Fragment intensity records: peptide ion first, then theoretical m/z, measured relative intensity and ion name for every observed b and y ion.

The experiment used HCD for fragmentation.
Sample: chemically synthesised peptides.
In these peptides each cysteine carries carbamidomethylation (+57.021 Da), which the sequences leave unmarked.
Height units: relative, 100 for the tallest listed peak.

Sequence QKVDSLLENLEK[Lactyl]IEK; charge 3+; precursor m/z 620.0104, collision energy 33
147.113 26 y(1)+
257.161 3 b(2)+
276.155 29 y(2)+
336.190 4 b(6)++
356.229 4 b(3)+
389.239 33 y(3)+
392.732 2 b(7)++
416.245 5 y(6)++
457.253 4 b(8)++
471.256 5 b(4)+
514.275 2 b(9)++
558.288 10 b(5)+
589.356 59 y(4)+
671.372 48 b(6)+
718.398 100 y(5)+
784.456 14 b(7)+
831.482 44 y(6)+
913.499 8 b(8)+
945.525 76 y(7)+
1027.542 12 b(9)+
1074.568 60 y(8)+
1187.652 9 y(9)+
1269.668 5 b(11)+

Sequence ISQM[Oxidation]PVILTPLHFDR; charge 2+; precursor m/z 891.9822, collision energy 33
175.119 20 y(1)+
201.123 3 b(2)+
290.146 4 y(2)+
329.182 19 b(3)+
437.214 7 y(3)+
443.233 2 y(7)++
476.217 15 b(4)+
556.317 2 y(9)++
574.273 7 y(4)+
654.377 2 y(11)++
672.339 4 b(6)+
784.410 38 y(6)+
785.423 14 b(7)+
885.458 27 y(7)+
998.542 45 y(8)+
999.554 26 b(9)+
1111.626 33 y(9)+
1210.694 7 y(10)+
1307.747 100 y(11)+

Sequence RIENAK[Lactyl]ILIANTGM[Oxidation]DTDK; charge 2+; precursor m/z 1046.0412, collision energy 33
147.113 35 y(1)+
262.140 45 y(2)+
270.192 6 b(2)+
363.187 67 y(3)+
399.235 14 b(3)+
478.214 37 y(4)+
513.278 9 b(4)+
584.315 9 b(5)+
625.250 8 y(5)+
682.271 17 y(6)+
783.319 24 y(7)+
784.431 48 b(6)+
897.362 14 y(8)+
897.515 80 b(7)+
968.399 31 y(9)+
1010.599 89 b(8)+
1081.483 14 y(10)+
1123.683 100 b(9)+
1194.567 12 y(11)+
1194.720 55 b(10)+
1308.763 55 b(11)+
1409.811 15 b(12)+
1466.833 17 b(13)+
1728.895 10 b(15)+

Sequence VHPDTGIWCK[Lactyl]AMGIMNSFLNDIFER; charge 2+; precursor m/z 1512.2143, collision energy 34
175.119 79 y(1)+
237.135 24 b(2)+
451.230 26 y(3)+
564.314 100 y(4)+
793.384 57 y(6)+

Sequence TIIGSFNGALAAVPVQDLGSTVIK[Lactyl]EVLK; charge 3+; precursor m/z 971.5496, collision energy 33
147.113 100 y(1)+
215.139 55 b(2)+
260.197 23 y(2)+
328.223 6 b(3)+
359.265 15 y(3)+
385.245 22 b(4)+
488.308 25 y(4)+
688.424 40 y(5)+
801.508 46 y(6)+
861.446 30 b(9)+
900.576 15 y(7)+
974.531 11 b(10)+
1001.624 16 y(8)+
1026.601 21 y(19)++
1045.568 15 b(11)+
1088.656 20 y(9)+
1145.678 53 y(10)+
1258.762 11 y(11)+
1373.789 29 y(12)+
1501.847 8 y(13)+
1697.968 25 y(15)+

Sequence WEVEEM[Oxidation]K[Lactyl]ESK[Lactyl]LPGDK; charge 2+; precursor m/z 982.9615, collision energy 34
147.113 9 y(1)+
262.140 6 y(2)+
316.129 34 b(2)+
319.161 12 y(3)+
415.198 7 b(3)+
416.214 100 y(4)+
529.298 10 y(5)+
816.446 10 y(7)+
945.489 5 y(8)+
1145.605 7 y(9)+
1550.725 4 y(12)+

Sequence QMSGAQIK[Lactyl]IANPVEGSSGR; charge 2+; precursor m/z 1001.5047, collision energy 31
175.119 5 y(1)+
232.140 7 y(2)+
260.106 18 b(2)+
319.172 13 y(3)+
347.138 9 b(3)+
404.160 5 b(4)+
406.204 7 y(4)+
463.226 47 y(5)+
475.197 21 b(5)+
487.239 1 y(10)++
592.269 28 y(6)+
603.255 18 b(6)+
691.337 5 y(7)+
716.340 14 b(7)+
764.410 1 y(14)++
788.390 99 y(8)+
799.928 1 y(15)++
828.439 1 y(16)++
871.955 3 y(17)++
902.433 58 y(9)+
914.449 1 b(18)++
916.456 16 b(8)+
937.475 2 y(18)++
973.470 100 y(10)+
1029.540 6 b(9)+
1086.554 68 y(11)+
1100.577 5 b(10)+
1214.620 4 b(11)+
1286.670 69 y(12)+
1311.673 1 b(12)+
1399.754 35 y(13)+
1410.741 1 b(13)+
1527.812 18 y(14)+
1539.784 1 b(14)+
1596.805 1 b(15)+
1598.850 3 y(15)+
1655.871 5 y(16)+
1742.903 9 y(17)+
1873.944 1 y(18)+

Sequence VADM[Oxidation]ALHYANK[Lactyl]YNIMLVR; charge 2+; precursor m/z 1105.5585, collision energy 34
171.113 29 b(2)+
175.119 100 y(1)+
274.187 49 y(2)+
286.140 25 b(3)+
754.355 18 b(7)+
853.956 27 y(13)++
908.502 18 y(7)+
1293.698 41 y(10)+
1456.762 27 y(11)+
1593.821 25 y(12)+

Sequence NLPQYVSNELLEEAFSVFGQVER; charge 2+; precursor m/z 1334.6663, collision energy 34
175.119 56 y(1)+
228.134 18 b(2)+
304.162 21 y(2)+
325.187 25 b(3)+
403.230 23 y(3)+
453.246 8 b(4)+
531.289 12 y(4)+
588.310 72 y(5)+
616.309 24 b(5)+
715.377 22 b(6)+
735.378 96 y(6)+
834.447 32 y(7)+
921.479 82 y(8)+
1068.547 72 y(9)+
1139.584 94 y(10)+
1158.579 8 b(10)+
1268.627 92 y(11)+
1397.670 100 y(12)+
1510.754 85 y(13)+
1623.838 60 y(14)+
1752.880 25 y(15)+
1866.923 26 y(16)+
1953.955 67 y(17)+

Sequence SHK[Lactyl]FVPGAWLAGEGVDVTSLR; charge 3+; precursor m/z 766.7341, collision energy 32
175.119 23 y(1)+
225.098 16 b(2)+
288.203 5 y(2)+
375.235 15 y(3)+
425.214 17 b(3)+
448.735 15 b(8)++
476.283 26 y(4)+
541.775 30 b(9)++
552.288 12 y(11)++
572.283 23 b(4)+
575.351 31 y(5)+
598.317 27 b(10)++
633.835 8 b(11)++
662.346 3 b(12)++
671.351 79 b(5)+
690.378 47 y(6)+
726.867 2 b(13)++
755.378 2 b(14)++
765.899 1 y(15)++
768.404 2 b(6)+
789.446 24 y(7)+
814.426 5 y(16)++
825.425 6 b(7)+
846.468 71 y(8)+
896.462 70 b(8)+
962.484 4 b(18)++
975.511 21 y(9)+
1032.532 100 y(10)+
1037.552 1 y(19)++
1082.542 46 b(9)+
1103.569 73 y(11)+
1195.626 6 b(10)+
1216.653 13 y(12)+
1266.663 4 b(11)+
1402.733 1 y(13)+
1452.727 1 b(13)+
1530.791 1 y(15)+